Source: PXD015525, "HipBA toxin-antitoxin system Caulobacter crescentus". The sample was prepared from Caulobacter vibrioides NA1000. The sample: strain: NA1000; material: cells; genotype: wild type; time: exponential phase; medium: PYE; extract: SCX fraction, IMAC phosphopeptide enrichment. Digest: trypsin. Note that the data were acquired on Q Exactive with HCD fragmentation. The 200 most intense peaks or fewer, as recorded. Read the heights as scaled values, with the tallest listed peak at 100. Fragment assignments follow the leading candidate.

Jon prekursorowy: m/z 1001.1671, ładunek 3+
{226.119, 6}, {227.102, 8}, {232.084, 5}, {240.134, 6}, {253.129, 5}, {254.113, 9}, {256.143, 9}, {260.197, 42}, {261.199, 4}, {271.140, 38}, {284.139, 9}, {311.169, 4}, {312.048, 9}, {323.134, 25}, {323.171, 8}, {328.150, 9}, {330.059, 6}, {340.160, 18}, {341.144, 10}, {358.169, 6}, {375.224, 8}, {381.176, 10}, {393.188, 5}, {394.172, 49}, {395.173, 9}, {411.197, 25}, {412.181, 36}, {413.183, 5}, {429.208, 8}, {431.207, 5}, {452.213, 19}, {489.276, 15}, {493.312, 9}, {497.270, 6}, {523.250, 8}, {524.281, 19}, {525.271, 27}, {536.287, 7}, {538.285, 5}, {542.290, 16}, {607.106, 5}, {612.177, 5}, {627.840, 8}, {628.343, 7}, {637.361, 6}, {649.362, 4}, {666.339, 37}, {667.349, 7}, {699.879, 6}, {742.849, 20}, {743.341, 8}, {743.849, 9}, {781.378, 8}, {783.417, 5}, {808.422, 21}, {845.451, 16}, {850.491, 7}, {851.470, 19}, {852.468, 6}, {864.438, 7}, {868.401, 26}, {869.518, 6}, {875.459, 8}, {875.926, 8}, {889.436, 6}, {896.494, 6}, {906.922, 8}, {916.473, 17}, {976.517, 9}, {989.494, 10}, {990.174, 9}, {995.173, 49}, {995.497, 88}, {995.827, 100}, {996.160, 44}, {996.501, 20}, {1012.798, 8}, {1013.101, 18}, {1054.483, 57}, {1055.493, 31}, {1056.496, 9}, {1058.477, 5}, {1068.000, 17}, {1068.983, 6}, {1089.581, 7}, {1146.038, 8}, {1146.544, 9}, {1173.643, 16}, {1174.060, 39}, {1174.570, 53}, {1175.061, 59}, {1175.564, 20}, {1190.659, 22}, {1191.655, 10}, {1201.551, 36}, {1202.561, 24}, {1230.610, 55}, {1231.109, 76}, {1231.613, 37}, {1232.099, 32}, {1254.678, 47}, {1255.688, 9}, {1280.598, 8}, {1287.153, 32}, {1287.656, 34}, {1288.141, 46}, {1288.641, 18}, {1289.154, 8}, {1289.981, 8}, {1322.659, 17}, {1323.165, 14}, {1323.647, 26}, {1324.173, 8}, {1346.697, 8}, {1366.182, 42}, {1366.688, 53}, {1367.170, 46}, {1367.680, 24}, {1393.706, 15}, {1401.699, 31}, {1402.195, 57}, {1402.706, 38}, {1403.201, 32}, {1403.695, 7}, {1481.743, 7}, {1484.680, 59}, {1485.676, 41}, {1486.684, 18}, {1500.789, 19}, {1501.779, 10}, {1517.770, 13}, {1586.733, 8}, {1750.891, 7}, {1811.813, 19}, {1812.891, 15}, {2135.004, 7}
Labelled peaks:
260.197	y2
375.224	y3
538.285	y4
666.339	y5
781.378	y6
868.401	y7
1054.483	y8
1201.551	y9
1484.680	y11
742.849	y11^2
1811.813	y14
1174.060	y20^2
1230.610	y21^2
1287.153	y22^2
1322.659	y23^2
1366.182	y24^2
1401.699	y25^2
271.140	b3
358.169	b4
429.208	b5
542.290	b6
1190.659	b13
1058.477	y18-H2O^2
253.129	b3-H2O
254.113	b3-NH3
340.160	b4-H2O
341.144	b4-NH3
411.197	b5-H2O
412.181	b5-NH3
524.281	b6-H2O
525.271	b6-NH3
637.361	b7-H2O
850.491	b9-H2O
851.470	b9-NH3
1173.643	b13-NH3
699.879	b15-H2O^2
1500.789	b16-NH3
995.173	prec-H2O^3
226.119	GPA internal
227.102	PE internal
256.143	PW-CO internal
284.139	PW internal
323.171	PGPA internal
328.150	PET internal
431.207	PWF internal
261.199	y2 M+1
413.183	b5-NH3 M+1
852.468	b9-NH3 M+1
1055.493	y8 M+1
1056.496	y8 M+2
1174.570	y20^2 M+1
1191.655	b13 M+1
1202.561	y9 M+1
1231.109	y21^2 M+1
1231.613	y21^2 M+2
1287.656	y22^2 M+1
1323.165	y23^2 M+1
1366.688	y24^2 M+1
1402.195	y25^2 M+1
1402.706	y25^2 M+2
1403.201	y25^2 M+3
1485.676	y11 M+1
1486.684	y11 M+2
Sequences that fit:
1. QAASAILGRPGPAPETPWFWSDQYDLK [99%]
Elemental formula: C139H201N35O40
Species: Caulobacter vibrioides
Measured neutral mass: 3000.479 Da
Residues whose order the peaks leave open: Q1-A2, G8-A13, P14-T16, P17-W18, L26-K27